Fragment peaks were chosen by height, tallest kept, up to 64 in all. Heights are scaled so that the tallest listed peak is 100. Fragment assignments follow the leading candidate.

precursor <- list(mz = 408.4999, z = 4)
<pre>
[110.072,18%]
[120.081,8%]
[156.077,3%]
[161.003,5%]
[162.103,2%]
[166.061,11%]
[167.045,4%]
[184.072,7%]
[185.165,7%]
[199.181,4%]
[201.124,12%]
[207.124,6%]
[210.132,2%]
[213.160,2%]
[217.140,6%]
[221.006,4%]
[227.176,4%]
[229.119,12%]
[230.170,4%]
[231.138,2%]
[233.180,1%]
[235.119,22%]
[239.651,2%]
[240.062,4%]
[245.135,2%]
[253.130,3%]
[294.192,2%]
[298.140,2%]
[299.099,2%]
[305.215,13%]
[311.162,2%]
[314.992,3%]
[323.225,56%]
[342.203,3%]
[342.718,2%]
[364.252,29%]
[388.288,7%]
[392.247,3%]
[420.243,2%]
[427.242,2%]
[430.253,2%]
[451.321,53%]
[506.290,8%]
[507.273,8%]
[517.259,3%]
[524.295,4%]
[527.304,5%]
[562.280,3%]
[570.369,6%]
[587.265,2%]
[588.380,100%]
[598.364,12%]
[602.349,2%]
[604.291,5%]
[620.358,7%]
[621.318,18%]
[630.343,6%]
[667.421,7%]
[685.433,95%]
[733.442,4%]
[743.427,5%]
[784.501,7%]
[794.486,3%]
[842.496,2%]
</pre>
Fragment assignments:
y1 +K[TMTpro] 451.321
y2 +H 588.380
y3 +P 685.433
y4 +V 784.501
b2 +[TMTpro]-NS 506.290
b3 +D 621.318
y2-H2O 570.369
y3-H2O 667.421
b3-NH3 604.291
internal-IV-CO 185.165
internal-II-CO 199.181
internal-DI-CO 201.124
internal-PH-CO 207.124
internal-IV 213.160
internal-II 227.176
internal-DI 229.119
internal-PH 235.119
internal-DII 342.203
immonium H 110.072
tag ion 305.215
Top hit: [TMTpro]-NSDIIVPHK[TMTpro]
P(correct): 0.99
Other possibilities: none close
Monoisotopic mass: 1629.9699 Da | Explained intensity: 62% | Backbone bonds with an ion: 6 of 8 | Protein: Titin (TTN, Q8WZ42) | Position in protein: 1592-1600 | Protein's organism: Homo sapiens | Measured neutral mass: 1629.970 Da | Residues whose order the peaks leave open: N1-S2

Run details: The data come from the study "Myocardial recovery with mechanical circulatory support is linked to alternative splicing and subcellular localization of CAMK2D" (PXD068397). Species sampled: Homo sapiens. Digested with trypsin. The spectra were recorded on Q Exactive HF-X. The software merged each recognised isotope cluster into one peak at charge 1.